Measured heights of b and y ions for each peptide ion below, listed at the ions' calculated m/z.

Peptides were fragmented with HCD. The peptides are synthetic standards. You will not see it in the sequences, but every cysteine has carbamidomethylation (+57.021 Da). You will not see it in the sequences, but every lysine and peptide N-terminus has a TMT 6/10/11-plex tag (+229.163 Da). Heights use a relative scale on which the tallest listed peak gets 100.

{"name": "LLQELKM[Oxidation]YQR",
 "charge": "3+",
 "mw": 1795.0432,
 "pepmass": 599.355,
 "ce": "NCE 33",
 "mz": [175.119, 303.178, 343.254, 456.338, 466.241, 485.771, 542.313, 584.397, 592.394, 606.834, 665.912, 670.863, 713.440, 727.405, 747.444, 811.473, 826.524],
 "intensity": [62, 5, 32, 18, 9, 3, 39, 15, 100, 5, 25, 11, 33, 22, 17, 32, 4],
 "annotation": ["y1", "y2", "b1", "b2", "y3", "y5²⁺", "y6²⁺", "b3", "b6²⁺", "y7²⁺", "b7²⁺", "y8²⁺", "b4", "y9²⁺", "b8²⁺", "b9²⁺", "b5"]}

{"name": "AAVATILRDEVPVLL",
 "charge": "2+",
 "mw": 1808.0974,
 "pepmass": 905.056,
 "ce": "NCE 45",
 "mz": [132.102, 245.186, 301.207, 344.254, 372.244, 441.307, 471.313, 513.337, 527.319, 542.350, 570.851, 635.372, 643.398, 684.906, 733.432, 756.482, 782.967, 869.566, 940.546, 1053.630, 1140.694, 1166.714, 1267.762, 1269.736, 1338.799, 1508.905],
 "intensity": [2, 16, 99, 37, 100, 5, 59, 7, 1, 54, 25, 26, 79, 3, 4, 30, 1, 12, 4, 2, 5, 3, 1, 5, 3, 1],
 "annotation": ["y1", "y2", "b1", "y3", "b2", "y4", "b3", "b8²⁺", "y9²⁺", "b4", "b9²⁺", "b10²⁺", "b5", "b11²⁺", "b12²⁺", "b6", "b13²⁺", "b7", "y8", "y9", "b9", "y10", "y11", "b10", "y12", "y14"]}

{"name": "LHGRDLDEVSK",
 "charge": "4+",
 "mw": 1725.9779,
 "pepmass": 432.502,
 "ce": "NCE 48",
 "mz": [231.817, 232.158, 240.660, 269.171, 270.159, 343.254, 346.196, 347.222, 376.276, 404.735, 461.277, 463.308, 480.313, 518.790, 537.335, 562.376, 583.312, 808.463],
 "intensity": [2, 1, 8, 2, 16, 25, 4, 10, 49, 57, 8, 100, 11, 67, 4, 3, 3, 3],
 "annotation": ["b4³⁺", "y2²⁺", "b2²⁺", "b3²⁺", "b5³⁺", "b1", "b7³⁺", "b4²⁺", "y1", "b5²⁺", "b6²⁺", "y2", "b2", "b7²⁺", "b3", "y3", "b8²⁺", "b5"]}